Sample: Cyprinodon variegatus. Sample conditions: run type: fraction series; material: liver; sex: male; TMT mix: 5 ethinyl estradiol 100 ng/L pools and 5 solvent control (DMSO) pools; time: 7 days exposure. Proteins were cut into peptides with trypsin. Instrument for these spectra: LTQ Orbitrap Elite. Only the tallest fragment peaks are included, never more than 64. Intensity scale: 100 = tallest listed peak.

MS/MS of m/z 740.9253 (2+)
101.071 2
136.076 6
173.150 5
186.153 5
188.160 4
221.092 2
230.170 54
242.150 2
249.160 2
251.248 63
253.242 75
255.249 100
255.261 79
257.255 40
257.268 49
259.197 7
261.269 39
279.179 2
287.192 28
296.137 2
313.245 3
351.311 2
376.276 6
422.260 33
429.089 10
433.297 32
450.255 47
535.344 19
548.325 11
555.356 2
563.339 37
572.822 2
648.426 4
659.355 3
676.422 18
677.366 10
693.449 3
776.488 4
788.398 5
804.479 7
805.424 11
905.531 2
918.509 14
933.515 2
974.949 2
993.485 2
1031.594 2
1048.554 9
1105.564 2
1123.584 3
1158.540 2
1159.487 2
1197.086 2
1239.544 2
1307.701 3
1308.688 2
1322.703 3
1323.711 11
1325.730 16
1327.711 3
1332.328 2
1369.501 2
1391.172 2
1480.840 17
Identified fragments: Q immonium (101.071); Y immonium (136.076); whole tag (230.170); a1+ (259.197); b1+ (287.192); y1+ (376.276); a2+ (422.260); y2+ (433.297); b2+ (450.255); a3+ (535.344); y3+ (548.325); b3+ (563.339); a4+ (648.426); y4-H2O+ (659.355); b4+ (676.422); y4+ (677.366); a5+ (776.488); y5-NH3+ (788.398); b5+ (804.479); y5+ (805.424); y6+ (918.509); y7+ (1031.594); b7+ (1048.554); b8+ (1105.564); p+ (1480.840)
Putative peptide: [+229.1629]-GYILQEDGK[+229.1629]
Confidence in the match: 0.99
Next best: nothing close
PTMs: a TMT 6/10/11-plex tag on the N-terminus and a TMT 6/10/11-plex tag on K9
Chemical formula: C61[13C]8H111N13[15N]2O20
Precursor mass error: +1.5 ppm
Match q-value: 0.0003
Source protein: Fibrillin-1 (A0A3Q2E0A0)
Species: Cyprinodon variegatus
Precursor neutral mass: 1479.836 Da